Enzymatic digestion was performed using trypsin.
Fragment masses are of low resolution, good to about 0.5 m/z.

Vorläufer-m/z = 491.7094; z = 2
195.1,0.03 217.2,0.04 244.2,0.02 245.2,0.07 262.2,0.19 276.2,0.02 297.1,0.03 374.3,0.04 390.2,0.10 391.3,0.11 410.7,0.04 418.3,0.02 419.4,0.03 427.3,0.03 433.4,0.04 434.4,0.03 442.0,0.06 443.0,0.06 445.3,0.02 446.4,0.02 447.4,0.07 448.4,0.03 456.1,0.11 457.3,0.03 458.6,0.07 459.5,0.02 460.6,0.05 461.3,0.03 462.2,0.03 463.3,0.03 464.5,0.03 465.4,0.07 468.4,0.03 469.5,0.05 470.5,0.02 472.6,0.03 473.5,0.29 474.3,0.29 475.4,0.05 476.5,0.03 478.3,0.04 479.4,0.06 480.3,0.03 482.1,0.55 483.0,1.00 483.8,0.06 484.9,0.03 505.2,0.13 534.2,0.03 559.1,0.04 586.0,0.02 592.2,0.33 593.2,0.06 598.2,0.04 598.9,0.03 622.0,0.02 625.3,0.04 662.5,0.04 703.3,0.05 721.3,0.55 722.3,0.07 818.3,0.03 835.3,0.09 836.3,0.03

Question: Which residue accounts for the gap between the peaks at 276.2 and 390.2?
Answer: Taking the difference yields 114.0, in agreement with asparagine (N), residue mass 114.0.

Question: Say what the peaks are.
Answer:
- y2, 276.2
- y3, 390.2
- y4, 505.2
- y5, 592.2
- y6, 721.3
- y7, 835.3
- b2, 262.2
- b3, 391.3
- b4, 478.3
- b7, 836.3
- y6-H2O, 703.3
- b2-NH3, 245.2
- prec-H2O^2, 483.0
- y6 isotope, 722.3

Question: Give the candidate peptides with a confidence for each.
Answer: FNESDNEK
ID confidence: confident
Also possible: none close